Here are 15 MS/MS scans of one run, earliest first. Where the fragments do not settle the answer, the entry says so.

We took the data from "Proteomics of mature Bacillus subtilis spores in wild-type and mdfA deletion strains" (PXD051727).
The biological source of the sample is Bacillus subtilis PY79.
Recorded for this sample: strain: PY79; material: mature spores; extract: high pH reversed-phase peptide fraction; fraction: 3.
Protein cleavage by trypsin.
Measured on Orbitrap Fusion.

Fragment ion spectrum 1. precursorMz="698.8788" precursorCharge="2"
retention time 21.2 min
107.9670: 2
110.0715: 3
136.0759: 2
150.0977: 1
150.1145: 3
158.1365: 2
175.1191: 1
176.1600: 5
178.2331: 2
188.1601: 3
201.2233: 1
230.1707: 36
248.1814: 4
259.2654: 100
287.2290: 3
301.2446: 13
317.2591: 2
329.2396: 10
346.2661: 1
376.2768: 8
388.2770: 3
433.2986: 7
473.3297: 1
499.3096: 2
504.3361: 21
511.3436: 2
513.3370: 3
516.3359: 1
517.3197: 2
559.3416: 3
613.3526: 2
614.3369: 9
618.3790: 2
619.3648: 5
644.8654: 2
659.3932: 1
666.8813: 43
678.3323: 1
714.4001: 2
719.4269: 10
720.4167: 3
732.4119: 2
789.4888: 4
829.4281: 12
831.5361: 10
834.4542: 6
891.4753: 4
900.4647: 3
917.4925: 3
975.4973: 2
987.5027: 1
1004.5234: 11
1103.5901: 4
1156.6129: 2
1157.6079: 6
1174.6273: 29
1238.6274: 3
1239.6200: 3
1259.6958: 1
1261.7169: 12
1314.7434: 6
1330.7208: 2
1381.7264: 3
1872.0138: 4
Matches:
1. (tmt)-VSM(ox)N(deam)TNAGK(tmt) (98%)
Calculated mass: 1395.7434 Da
Backbone bonds with an ion: 7 of 8
Residues whose order the peaks leave open: S2-M3
Peaks accounted for:
- y1, 376.28
- y2, 433.30
- y3, 504.34
- y4, 618.38
- y5, 719.43
- y6, 834.45
- b1, 329.24
- b4, 678.33
- y7-CH4SO, 917.49
- y8-CH4SO, 1004.52
- b3-CH4SO, 499.31
- b4-CH4SO, 614.34
- b6-CH4SO, 829.43
- b7-CH4SO, 900.46
- a1, 301.24
- a2, 388.28
- parent-CH4SO++, 666.88
- whole tag, 230.17

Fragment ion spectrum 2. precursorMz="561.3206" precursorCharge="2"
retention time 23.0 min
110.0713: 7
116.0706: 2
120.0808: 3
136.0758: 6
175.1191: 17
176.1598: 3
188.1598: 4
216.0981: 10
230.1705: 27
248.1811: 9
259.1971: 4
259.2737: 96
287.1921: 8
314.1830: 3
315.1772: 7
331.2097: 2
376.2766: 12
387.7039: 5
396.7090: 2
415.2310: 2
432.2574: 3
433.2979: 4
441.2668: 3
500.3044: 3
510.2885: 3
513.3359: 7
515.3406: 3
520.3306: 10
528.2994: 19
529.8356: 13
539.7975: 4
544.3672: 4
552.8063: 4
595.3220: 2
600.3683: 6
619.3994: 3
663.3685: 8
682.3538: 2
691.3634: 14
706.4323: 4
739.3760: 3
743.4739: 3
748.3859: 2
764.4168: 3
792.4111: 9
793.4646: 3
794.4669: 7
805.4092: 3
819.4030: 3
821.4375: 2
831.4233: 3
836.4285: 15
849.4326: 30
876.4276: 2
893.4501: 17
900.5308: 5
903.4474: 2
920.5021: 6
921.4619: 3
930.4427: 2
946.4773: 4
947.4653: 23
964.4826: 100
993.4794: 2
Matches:
1. TNISSVSGK(tmt) (90%)
Calculated mass: 1120.6291 Da
Backbone bonds with an ion: 7 of 8
Residues whose order the peaks leave open: T1-N2
Peaks accounted for:
- y1, 376.28
- y2, 433.30
- y3, 520.33
- y4, 619.40
- y5, 706.43
- y6, 793.46
- b2, 216.10
- parent-NH3++, 552.81
- whole tag, 230.17

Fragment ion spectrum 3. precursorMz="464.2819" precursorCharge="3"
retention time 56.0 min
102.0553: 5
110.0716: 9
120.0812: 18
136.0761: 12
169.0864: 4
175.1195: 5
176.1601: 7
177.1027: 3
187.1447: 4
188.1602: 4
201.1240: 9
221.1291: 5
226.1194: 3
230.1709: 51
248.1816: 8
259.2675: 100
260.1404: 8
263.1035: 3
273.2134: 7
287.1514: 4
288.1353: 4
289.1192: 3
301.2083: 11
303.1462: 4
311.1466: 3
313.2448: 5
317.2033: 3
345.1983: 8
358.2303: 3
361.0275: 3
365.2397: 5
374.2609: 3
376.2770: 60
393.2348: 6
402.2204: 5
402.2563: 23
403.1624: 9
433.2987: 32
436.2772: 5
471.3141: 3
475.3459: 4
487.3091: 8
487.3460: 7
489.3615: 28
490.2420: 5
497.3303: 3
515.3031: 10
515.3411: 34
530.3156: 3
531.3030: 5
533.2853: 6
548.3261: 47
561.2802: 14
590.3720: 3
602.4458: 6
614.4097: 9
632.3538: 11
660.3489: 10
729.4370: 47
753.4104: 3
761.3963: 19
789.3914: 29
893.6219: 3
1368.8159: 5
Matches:
1. (tmt)-ATLVDIDGK(tmt) picked at isotope +1 (99%)
Calculated mass: 1388.8281 Da
Backbone bonds with an ion: 8 of 8
Residues whose order the peaks leave open: none
Peaks accounted for:
- y1, 376.28
- y2, 433.30
- y3, 548.33
- b1, 301.21
- b2, 402.26
- b3, 515.34
- b4, 614.41
- b5, 729.44
- y3-H2O, 530.32
- y3-NH3, 531.30
- b3-H2O, 497.33
- a1, 273.21
- a2, 374.26
- a3, 487.35
- whole tag, 230.17

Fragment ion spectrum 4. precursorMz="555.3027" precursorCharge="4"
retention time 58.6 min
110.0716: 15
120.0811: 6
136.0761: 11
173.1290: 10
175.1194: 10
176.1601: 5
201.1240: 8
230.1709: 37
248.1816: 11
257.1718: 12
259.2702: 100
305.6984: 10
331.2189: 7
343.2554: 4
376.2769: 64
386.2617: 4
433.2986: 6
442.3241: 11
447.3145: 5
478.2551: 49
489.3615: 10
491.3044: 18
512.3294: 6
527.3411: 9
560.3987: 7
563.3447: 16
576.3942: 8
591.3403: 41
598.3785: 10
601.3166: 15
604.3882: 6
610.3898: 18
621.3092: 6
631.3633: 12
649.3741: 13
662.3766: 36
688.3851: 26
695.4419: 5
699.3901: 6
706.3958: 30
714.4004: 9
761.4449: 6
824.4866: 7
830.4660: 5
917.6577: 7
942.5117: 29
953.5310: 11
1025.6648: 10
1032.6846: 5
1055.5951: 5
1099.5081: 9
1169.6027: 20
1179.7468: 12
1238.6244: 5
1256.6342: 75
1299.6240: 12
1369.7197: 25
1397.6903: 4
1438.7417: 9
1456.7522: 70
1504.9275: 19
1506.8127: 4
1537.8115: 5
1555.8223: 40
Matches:
1. (tmt)-TM(ox)LAVSLSSEEEYK(tmt)R picked at isotope +1 (99%)
Calculated mass: 2216.1764 Da
Backbone bonds with an ion: 12 of 14
Residues whose order the peaks leave open: S9-E10, Y13-K14
Peaks accounted for:
- y1, 175.12
- y3, 695.44
- y4, 824.49
- y5, 953.53
- y7, 1169.60
- y8, 1256.63
- y9, 1369.72
- y10, 1456.75
- y11, 1555.82
- b1, 331.22
- b2, 478.26
- b3, 591.34
- b4, 662.38
- b5, 761.44
- y8-H2O, 1238.62
- y10-H2O, 1438.74
- y11-H2O, 1537.81
- b3-CH4SO, 527.34
- b4-CH4SO, 598.38
- b6-H2O, 830.47
- a3, 563.34
- int SL-CO, 173.13
- int SL, 201.12
- immonium Y, 136.08
- whole tag, 230.17

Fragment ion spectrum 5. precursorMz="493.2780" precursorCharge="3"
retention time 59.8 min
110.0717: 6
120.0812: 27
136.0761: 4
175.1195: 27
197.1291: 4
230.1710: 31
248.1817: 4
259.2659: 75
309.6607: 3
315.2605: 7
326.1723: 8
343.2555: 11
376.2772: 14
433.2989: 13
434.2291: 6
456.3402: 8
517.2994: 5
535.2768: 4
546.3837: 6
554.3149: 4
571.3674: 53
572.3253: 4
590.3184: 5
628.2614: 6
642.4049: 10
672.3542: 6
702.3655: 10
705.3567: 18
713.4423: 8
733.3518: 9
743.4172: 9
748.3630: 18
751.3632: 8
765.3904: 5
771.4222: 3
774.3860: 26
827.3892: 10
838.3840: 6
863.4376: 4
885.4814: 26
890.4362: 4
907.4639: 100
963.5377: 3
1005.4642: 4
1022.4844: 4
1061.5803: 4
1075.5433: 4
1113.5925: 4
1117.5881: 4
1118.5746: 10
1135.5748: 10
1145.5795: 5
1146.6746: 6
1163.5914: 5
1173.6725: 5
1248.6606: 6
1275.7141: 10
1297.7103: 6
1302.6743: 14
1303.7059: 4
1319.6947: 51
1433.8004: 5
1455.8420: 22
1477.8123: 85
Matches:
1. (tmt)-ILDAAPQTLER and a sodium ion in place of a proton (+21.982 Da), position not fixed by the fragments (90%)
Peaks accounted for:
- y1, 175.12
- y6, 765.39
- y8, 907.46
- y9, 1022.48
- y10, 1135.57
- b1, 343.26
- b2, 456.34
- b3, 571.37
- b4, 642.40
- b5, 713.44
- b10, 1303.71
- y6-NH3, 748.36
- y8-NH3, 890.44
- y9-NH3, 1005.46
- a1, 315.26
- a10, 1275.71
- whole tag, 230.17

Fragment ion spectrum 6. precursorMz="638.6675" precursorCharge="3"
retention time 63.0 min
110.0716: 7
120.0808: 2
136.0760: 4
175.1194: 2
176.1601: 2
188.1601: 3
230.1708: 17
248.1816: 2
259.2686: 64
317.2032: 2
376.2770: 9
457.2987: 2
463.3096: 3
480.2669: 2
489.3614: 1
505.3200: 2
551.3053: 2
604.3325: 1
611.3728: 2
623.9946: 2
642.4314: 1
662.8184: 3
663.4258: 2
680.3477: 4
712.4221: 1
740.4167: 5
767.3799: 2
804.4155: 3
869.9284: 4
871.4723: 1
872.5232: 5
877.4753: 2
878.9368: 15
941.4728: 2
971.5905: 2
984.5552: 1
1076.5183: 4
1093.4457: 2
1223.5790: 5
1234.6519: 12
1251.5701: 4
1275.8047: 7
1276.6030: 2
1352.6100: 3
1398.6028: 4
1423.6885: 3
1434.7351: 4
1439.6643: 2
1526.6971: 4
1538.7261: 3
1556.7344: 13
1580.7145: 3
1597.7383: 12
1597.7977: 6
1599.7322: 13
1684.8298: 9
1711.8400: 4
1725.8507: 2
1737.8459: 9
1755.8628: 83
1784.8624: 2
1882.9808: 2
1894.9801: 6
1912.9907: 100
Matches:
1. (tmt)-SYAESYLGETVSK(tmt) and a sodium ion in place of a proton (+21.982 Da), position not fixed by the fragments (40%)
Peaks accounted for:
- y1, 376.28
- y2, 463.31
- y4, 663.43
- y6, 871.47
- y7, 984.56
- y9, 1234.65
- y11, 1434.74
- y12, 1597.80
- b1, 317.20
- b2, 480.27
- b3, 551.31
- b4, 680.35
- b5, 767.38
- b9, 1251.57
- b12, 1538.73
- a9, 1223.58
- immonium Y, 136.08
- whole tag, 230.17

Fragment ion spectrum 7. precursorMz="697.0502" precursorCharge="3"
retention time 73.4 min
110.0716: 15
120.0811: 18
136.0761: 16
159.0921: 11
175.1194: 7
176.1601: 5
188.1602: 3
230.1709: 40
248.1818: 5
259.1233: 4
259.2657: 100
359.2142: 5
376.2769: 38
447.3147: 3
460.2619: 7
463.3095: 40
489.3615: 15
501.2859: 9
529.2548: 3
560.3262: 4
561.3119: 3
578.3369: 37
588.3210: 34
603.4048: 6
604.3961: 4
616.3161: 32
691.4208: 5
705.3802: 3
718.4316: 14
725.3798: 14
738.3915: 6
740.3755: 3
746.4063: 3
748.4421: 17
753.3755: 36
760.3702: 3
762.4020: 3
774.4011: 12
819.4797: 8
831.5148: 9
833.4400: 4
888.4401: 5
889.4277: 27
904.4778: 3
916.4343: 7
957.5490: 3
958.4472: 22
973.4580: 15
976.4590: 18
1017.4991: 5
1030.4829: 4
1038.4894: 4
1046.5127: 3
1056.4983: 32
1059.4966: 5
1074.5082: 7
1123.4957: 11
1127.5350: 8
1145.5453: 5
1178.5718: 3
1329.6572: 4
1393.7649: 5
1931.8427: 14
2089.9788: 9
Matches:
1. (tmt)-VGDDHYGTAILN(deam)NLK(tmt) (75%)
2. (tmt)-VGDDHYGTAILNN(deam)LK(tmt) (25%)
The peaks do not settle the modification site.
Peaks accounted for (first sequence):
- y1, 376.28
- y2, 489.36
- y3, 603.40
- y4, 718.43
- y5, 831.51
- b3, 501.29
- b4, 616.32
- b5, 753.38
- b6, 916.43
- b7, 973.46
- b8, 1074.51
- b9, 1145.55
- b8-H2O, 1056.50
- b9-H2O, 1127.54
- a4, 588.32
- a5, 725.38
- a6, 888.44
- a8, 1046.51
- immonium H, 110.07
- immonium Y, 136.08
- whole tag, 230.17

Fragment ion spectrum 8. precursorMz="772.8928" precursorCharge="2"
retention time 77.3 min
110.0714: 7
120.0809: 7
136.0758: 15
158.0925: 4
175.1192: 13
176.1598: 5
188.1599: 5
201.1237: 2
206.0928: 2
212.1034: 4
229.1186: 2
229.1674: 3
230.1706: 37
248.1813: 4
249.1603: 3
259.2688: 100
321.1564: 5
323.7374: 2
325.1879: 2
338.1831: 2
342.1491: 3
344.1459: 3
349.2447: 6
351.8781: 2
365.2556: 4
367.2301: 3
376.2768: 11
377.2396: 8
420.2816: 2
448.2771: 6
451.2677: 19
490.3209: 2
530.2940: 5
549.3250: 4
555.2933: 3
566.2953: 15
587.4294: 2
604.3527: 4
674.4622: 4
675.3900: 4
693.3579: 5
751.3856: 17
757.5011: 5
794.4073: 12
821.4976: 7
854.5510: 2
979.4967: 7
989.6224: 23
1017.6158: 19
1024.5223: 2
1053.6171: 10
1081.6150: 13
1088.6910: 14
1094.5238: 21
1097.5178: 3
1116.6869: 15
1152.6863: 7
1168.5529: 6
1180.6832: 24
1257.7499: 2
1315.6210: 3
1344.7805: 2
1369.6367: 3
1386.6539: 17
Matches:
1. (tmt)-FATSDLN(deam)DLYR (99%)
Calculated mass: 1543.7721 Da
Backbone bonds with an ion: 8 of 10
Residues whose order the peaks leave open: S4-D5, L6-N7
Peaks accounted for:
- y1, 175.12
- y2, 338.18
- y3, 451.27
- y4, 566.30
- y6, 794.41
- y9, 1097.52
- y10, 1168.55
- b1, 377.24
- b2, 448.28
- b3, 549.33
- b5, 751.39
- b7, 979.50
- b8, 1094.52
- y1-NH3, 158.09
- y2-NH3, 321.16
- a1, 349.24
- a2, 420.28
- int DLN(deam), 344.15
- immonium F, 120.08
- immonium Y, 136.08
- whole tag, 230.17

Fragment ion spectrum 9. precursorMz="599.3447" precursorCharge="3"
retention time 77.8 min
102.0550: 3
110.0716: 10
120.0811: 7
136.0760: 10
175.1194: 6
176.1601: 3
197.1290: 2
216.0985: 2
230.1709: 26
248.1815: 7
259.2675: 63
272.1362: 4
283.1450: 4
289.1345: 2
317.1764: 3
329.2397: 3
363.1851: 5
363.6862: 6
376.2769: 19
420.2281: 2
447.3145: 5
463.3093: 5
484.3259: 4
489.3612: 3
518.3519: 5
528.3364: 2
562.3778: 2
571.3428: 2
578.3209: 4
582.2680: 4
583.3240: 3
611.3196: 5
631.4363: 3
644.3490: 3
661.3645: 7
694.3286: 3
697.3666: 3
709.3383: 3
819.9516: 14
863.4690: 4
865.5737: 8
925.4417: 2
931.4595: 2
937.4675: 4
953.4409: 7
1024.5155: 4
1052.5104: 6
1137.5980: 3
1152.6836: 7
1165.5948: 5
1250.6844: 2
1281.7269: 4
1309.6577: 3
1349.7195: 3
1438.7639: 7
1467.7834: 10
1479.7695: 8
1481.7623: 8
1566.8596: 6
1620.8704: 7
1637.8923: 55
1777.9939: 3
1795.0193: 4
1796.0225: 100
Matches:
1. (tmt)-VGEEASEVIIAAK(tmt) + a sodium ion in place of a proton (+21.982 Da) (site open) (90%)
Peaks accounted for:
- y1, 376.28
- y2, 447.31
- y3, 518.35
- y4, 631.44
- y9, 1152.68
- y10, 1281.73
- y12, 1467.78
- b1, 329.24
- b4, 644.35
- b7, 953.44
- b8, 1052.51
- b9, 1165.59
- b11, 1349.72
- a7, 925.44
- a8, 1024.52
- a9, 1137.60
- parent, 1796.02
- immonium E, 102.06
- whole tag, 230.17

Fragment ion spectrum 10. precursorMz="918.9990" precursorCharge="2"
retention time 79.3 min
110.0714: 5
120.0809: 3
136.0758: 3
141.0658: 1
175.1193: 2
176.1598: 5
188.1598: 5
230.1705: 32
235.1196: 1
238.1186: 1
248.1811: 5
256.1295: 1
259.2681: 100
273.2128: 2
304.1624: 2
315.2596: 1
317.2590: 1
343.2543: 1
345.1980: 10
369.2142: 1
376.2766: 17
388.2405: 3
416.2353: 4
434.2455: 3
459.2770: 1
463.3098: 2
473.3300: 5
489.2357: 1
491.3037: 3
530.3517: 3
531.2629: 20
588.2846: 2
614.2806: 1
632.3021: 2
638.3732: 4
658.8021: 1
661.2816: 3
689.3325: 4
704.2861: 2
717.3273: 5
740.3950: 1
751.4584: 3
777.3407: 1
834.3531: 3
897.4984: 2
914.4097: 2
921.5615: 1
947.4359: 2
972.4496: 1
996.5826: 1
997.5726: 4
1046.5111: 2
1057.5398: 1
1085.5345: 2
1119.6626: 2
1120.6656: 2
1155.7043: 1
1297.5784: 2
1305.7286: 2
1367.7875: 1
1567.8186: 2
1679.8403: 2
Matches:
1. (tmt)-C(cam)EEEGIVFIGPK(tmt) picked at isotope +1 (85%)
Calculated mass: 1834.9905 Da
Backbone bonds with an ion: 6 of 11
Residues whose order the peaks leave open: C1-G5, F8-I9
Peaks accounted for:
- y1, 376.28
- y2, 473.33
- y3, 530.35
- b5, 834.35
- b6, 947.44
- b7, 1046.51
- immonium F, 120.08
- whole tag, 230.17

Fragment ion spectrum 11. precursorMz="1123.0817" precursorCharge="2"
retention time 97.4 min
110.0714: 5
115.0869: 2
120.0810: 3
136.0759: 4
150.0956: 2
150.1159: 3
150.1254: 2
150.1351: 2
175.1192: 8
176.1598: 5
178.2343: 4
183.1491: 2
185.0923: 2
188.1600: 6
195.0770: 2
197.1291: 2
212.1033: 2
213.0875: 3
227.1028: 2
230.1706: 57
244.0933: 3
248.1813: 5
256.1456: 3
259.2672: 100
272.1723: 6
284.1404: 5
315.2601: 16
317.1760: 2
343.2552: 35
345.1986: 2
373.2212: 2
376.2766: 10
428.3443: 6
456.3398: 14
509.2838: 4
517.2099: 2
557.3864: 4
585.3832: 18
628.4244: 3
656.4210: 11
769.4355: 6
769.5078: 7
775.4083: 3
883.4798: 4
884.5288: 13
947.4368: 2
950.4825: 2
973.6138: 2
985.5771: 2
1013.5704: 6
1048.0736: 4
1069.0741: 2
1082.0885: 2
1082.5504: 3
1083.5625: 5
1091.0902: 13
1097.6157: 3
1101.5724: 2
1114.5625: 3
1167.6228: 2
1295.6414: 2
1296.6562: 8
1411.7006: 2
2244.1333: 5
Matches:
1. (tmt)-LIEALDEM(ox)AENPWITPR picked at isotope +2 (99%)
Calculated mass: 2242.1507 Da
Backbone bonds with an ion: 13 of 16
Residues whose order the peaks leave open: A9-E10, P12-I14
Peaks accounted for:
- y1, 175.12
- y2, 272.17
- y3, 373.22
- y6, 769.44
- y7, 883.48
- y9, 1083.56
- b1, 343.26
- b2, 456.34
- b3, 585.38
- b4, 656.42
- b5, 769.51
- b6, 884.53
- b7, 1013.57
- y11-CH4SO, 1295.64
- a1, 315.26
- a2, 428.34
- a3, 557.39
- a4, 628.42
- a7, 985.58
- whole tag, 230.17

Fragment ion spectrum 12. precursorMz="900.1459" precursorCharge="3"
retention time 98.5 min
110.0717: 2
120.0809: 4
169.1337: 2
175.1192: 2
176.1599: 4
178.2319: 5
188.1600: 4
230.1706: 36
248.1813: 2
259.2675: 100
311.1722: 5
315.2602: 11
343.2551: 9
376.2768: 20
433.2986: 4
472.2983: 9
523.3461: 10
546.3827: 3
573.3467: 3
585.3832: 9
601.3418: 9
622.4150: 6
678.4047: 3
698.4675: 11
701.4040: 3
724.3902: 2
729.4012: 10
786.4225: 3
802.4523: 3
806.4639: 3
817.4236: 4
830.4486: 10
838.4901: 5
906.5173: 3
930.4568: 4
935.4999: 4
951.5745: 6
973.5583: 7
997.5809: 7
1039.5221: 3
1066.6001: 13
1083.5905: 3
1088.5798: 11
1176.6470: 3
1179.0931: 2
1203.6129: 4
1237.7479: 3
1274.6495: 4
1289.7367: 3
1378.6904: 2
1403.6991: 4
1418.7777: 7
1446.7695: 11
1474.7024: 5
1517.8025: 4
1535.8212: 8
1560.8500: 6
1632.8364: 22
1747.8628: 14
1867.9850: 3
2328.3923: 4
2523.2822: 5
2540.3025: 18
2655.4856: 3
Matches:
1. (tmt)-IEEQTPVGVLEADDLSEVFK(tmt), carrying a sodium ion in place of a proton (+21.982 Da) at an undetermined site (90%)
Peaks accounted for:
- y1, 376.28
- y2, 523.35
- y3, 622.42
- y5, 838.49
- y6, 951.57
- y7, 1066.60
- y8, 1203.61
- y9, 1274.65
- y10, 1403.70
- b1, 343.26
- b2, 472.30
- b3, 601.34
- b4, 729.40
- b5, 830.45
- b8, 1083.59
- b13, 1632.84
- b14, 1747.86
- a1, 315.26
- a3, 573.35
- a4, 701.40
- a5, 802.45
- immonium F, 120.08
- whole tag, 230.17

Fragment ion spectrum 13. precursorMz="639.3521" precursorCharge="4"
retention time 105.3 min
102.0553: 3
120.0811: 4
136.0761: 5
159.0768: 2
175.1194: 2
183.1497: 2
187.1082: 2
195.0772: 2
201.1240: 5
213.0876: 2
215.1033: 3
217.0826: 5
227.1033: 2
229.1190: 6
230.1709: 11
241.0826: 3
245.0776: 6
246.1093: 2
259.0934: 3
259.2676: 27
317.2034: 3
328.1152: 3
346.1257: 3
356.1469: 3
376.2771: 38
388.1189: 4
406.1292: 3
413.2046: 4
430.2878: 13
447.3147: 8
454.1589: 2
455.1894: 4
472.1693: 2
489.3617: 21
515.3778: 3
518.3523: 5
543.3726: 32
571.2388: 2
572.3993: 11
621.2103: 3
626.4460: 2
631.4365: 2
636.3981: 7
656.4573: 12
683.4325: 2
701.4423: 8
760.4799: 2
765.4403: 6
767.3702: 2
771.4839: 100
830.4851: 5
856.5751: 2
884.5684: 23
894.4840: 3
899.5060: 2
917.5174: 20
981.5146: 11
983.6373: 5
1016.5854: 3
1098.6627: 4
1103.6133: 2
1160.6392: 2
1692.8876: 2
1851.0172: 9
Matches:
1. (tmt)-SLLIDIVDETGSVSEEM(ox)LK(tmt) picked at isotope +2 (99%)
Calculated mass: 2551.3708 Da
Backbone bonds with an ion: 14 of 18
Residues whose order the peaks leave open: E9-V13
Peaks accounted for:
- y1, 376.28
- y2, 489.36
- y3, 636.40
- y4, 765.44
- y5, 894.48
- y6, 981.51
- b1, 317.20
- b2, 430.29
- b3, 543.37
- b4, 656.46
- b5, 771.48
- b6, 884.57
- b7, 983.64
- b8, 1098.66
- y3-CH4SO, 572.40
- y4-CH4SO, 701.44
- y5-CH4SO, 830.49
- y6-CH4SO, 917.52
- y7-CH4SO, 1016.59
- y8-CH4SO, 1103.61
- y9-CH4SO, 1160.64
- a3, 515.38
- a6, 856.58
- int TG, 159.08
- int SV, 187.11
- int ID-CO, 201.12
- int VD, 215.10
- int SE, 217.08
- int ID, 229.12
- int EE-H2O, 241.08
- int DE, 245.08
- int TGS, 246.11
- int EE, 259.09
- int DET-H2O, 328.12
- int DET, 346.13
- int EEM(ox)-H2O, 388.12
- int EEM(ox), 406.13
- immonium E, 102.06
- whole tag, 230.17

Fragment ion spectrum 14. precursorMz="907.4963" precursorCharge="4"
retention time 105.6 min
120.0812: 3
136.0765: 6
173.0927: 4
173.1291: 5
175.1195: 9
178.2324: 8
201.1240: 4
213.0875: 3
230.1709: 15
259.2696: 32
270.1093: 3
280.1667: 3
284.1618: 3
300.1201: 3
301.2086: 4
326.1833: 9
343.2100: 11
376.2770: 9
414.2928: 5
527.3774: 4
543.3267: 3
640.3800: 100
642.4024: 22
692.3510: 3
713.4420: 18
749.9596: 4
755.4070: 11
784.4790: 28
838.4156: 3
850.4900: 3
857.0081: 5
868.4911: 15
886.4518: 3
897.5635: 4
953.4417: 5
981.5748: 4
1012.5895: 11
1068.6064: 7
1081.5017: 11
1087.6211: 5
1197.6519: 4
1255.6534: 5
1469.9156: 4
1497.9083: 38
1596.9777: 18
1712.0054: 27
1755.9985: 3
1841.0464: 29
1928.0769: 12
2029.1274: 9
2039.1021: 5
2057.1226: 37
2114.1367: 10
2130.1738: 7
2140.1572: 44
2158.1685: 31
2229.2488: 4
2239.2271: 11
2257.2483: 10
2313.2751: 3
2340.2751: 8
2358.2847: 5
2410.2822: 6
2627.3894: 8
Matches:
1. (tmt)-ALLDAAIDQK(tmt)VDESETVTAESILDPSLPAR picked at isotope +1 (99%)
Calculated mass: 3624.9504 Da
Backbone bonds with an ion: 26 of 29
Residues whose order the peaks leave open: Q9-K10, S26-L27, P28-A29
Peaks accounted for:
- y1, 175.12
- y3, 343.21
- y5, 543.33
- y6, 640.38
- y7, 755.41
- y8, 868.49
- y9, 981.57
- y10, 1068.61
- y11, 1197.65
- b1, 301.21
- b2, 414.29
- b3, 527.38
- b4, 642.40
- b5, 713.44
- b6, 784.48
- b7, 897.56
- b8, 1012.59
- b10, 1497.91
- b11, 1596.98
- b12, 1712.01
- b13, 1841.05
- b14, 1928.08
- b15, 2057.12
- b16, 2158.17
- b17, 2257.25
- b18, 2358.28
- y3-NH3, 326.18
- b15-H2O, 2039.10
- b16-H2O, 2140.16
- b17-H2O, 2239.23
- b18-H2O, 2340.28
- b21-H2O, 2627.39
- a10, 1469.92
- a15, 2029.13
- a16, 2130.17
- a17, 2229.25
- int TA, 173.09
- int TV-CO, 173.13
- int TV, 201.12
- int DP, 213.09
- int DPS, 300.12
- whole tag, 230.17

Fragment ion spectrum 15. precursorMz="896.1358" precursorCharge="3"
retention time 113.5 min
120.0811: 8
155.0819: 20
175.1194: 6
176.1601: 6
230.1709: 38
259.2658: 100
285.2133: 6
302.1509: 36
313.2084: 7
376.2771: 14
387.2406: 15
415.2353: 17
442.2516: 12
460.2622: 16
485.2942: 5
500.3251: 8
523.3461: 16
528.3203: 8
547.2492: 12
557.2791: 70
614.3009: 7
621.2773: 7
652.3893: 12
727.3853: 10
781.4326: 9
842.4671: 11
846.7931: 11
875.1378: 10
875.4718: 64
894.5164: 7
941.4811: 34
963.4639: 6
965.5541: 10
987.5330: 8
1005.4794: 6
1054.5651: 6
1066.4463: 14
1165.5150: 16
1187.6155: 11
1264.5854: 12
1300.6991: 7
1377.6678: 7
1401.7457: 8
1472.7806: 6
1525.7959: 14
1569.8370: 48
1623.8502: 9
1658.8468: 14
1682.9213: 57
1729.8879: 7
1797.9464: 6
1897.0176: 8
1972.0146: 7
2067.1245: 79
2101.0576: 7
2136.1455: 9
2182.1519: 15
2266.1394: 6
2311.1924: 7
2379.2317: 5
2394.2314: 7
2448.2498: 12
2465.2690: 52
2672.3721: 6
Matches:
1. (tmt)-M(ox)ENGIVDLPATLAEALEEFK(tmt), carrying a sodium ion in place of a proton (+21.982 Da) at an undetermined site (90%)
Peaks accounted for:
- y1, 376.28
- y2, 523.35
- y3, 652.39
- y4, 781.43
- y5, 894.52
- y6, 965.55
- y8, 1187.62
- y9, 1300.70
- y10, 1401.75
- y11, 1472.78
- y12, 1569.84
- y13, 1682.92
- y14, 1797.95
- y15, 1897.02
- y17, 2067.12
- b2-CH4SO, 442.25
- immonium F, 120.08
- whole tag, 230.17